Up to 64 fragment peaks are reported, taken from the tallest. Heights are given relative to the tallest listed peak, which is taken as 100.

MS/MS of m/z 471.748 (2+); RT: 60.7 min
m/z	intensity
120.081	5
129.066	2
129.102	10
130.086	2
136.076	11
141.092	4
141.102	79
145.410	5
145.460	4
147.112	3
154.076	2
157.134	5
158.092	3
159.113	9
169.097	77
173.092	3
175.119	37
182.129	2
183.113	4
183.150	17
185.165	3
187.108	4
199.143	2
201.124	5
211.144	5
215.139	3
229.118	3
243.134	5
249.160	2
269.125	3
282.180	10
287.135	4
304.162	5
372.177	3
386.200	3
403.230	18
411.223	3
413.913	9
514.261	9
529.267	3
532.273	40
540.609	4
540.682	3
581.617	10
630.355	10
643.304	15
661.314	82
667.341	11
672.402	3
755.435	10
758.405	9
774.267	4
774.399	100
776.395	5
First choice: (+26)-AALEEVER
Probability: 85%
Close rivals: none close
Calculated monoisotopic mass: 941.4818 Da | Intensity explained: 73% | Cleavages seen: 6 of 7 | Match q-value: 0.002 | Protein match: Plectin (PLEC, Q15149) | Location: 2143-2150 | Observed mass: 941.481 Da | Order not shown by the fragments: A1-A2
Matched peaks: 141.102 = a2+ | 158.092 = y1-NH3+ | 169.097 = b2+ | 175.119 = y1+ | 201.124 = int(EV-CO) | 215.139 = int(LE-CO) | 229.118 = int(EV) | 243.134 = int(LE) | 282.180 = b3+ | 287.135 = y2-NH3+ | 304.162 = y2+ | 372.177 = int(LEE) | 386.200 = y3-NH3+ | 403.230 = y3+ | 411.223 = b4+ | 514.261 = y4-H2O+ | 532.273 = y4+ | 643.304 = y5-H2O+ | 661.314 = y5+ | 774.399 = y6+

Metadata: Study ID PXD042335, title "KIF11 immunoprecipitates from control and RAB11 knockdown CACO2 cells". Sample origin: Homo sapiens. The sample: strain: Caco2; material: cell lysate immunoprecipitate; genotype: RAB11 knockdown; treatment: anti-KIF11 immunoprecipitation. Digested with trypsin. Instrument = Q Exactive HF; fragmentation = HCD.